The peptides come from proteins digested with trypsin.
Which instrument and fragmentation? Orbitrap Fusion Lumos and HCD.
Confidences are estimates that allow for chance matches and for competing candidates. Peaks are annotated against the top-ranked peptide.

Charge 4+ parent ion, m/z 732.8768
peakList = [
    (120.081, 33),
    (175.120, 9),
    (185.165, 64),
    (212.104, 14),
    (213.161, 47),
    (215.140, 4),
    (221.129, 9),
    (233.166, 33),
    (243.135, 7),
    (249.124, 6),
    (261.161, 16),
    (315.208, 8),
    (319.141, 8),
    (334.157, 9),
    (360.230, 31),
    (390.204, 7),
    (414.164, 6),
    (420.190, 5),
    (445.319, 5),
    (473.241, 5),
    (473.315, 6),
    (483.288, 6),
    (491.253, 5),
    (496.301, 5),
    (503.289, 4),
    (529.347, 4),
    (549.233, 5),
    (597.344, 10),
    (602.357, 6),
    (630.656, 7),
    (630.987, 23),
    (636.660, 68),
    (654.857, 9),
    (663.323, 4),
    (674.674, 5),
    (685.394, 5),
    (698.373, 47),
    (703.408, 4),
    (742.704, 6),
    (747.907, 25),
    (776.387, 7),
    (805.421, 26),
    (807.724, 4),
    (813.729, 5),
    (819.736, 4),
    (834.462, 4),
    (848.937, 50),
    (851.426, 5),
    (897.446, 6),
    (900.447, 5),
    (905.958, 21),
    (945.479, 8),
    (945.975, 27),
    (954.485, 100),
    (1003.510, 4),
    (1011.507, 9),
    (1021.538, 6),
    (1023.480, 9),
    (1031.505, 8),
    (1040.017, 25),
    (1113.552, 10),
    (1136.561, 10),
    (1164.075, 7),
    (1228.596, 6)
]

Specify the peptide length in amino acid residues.
Peptide length = 26 residues.

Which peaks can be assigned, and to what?
175.12 y(1) | 496.30 y(4) | 483.29 y(8)++ | 597.34 y(10)++ | 654.86 y(11)++ | 698.37 y(12)++ | 747.91 y(13)++ | 805.42 y(14)++ | 848.94 y(15)++ | 905.96 y(16)++ | 954.49 y(17)++ | 636.66 y(17)+++ | 1011.51 y(18)++ | 674.67 y(18)+++ | 1040.02 y(19)++ | 1113.55 y(20)++ | 742.70 y(20)+++ | 1164.08 y(21)++ | 776.39 y(21)+++ | 1228.60 y(22)++ | 213.16 b(2) | 360.23 b(3) | 473.32 b(4) | 602.36 b(5) | 703.41 b(6) | 1021.54 b(9) | 897.45 y(16)-NH3++ | 945.48 y(17)-H2O++ | 945.98 y(17)-NH3++ | 1031.51 y(19)-NH3++ | 685.39 b(6)-H2O | 185.17 a(2) | 445.32 a(4) | 212.10 NP internal | 215.14 IE-CO internal | 221.13 TF-CO internal | 233.17 LF-CO internal | 243.14 IE internal | 249.12 TF internal | 261.16 LF internal | 319.14 FGN internal | 390.20 FIE internal | 414.16 PNSD internal | 420.19 TFGN internal | 491.25 FIET internal | 503.29 LFIE internal | 120.08 F immonium

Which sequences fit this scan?
- VLFIETFGNPNSDVSDIDRLAEIAHR	0.99

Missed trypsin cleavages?
1 altogether: after R19.

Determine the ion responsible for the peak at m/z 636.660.
Ion: y(17)+++. m/z: 636.660. Corresponds to the last 17 residues (PNSDVSDIDRLAEIAHR), charge 3+.

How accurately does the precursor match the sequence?
Theory gives m/z 732.8767; the error is then +0.1 ppm.